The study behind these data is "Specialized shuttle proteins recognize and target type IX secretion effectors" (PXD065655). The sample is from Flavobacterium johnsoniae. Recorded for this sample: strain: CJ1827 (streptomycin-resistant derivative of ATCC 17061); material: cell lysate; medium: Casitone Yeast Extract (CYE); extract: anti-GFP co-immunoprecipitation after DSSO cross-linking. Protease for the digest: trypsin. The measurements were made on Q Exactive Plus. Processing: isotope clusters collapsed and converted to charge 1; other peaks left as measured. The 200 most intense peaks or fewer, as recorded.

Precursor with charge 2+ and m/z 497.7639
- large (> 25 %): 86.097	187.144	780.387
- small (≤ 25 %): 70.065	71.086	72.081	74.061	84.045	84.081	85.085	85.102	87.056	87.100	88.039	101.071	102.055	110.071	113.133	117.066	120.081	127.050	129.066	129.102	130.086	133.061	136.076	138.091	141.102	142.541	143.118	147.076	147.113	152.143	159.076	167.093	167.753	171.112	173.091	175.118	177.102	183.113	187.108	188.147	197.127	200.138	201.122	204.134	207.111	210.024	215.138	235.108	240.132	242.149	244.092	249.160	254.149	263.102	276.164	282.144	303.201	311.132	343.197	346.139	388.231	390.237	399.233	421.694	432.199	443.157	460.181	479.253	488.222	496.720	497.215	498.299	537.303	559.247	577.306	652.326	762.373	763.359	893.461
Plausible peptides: no confident match
Precursor neutral mass: 993.513 Da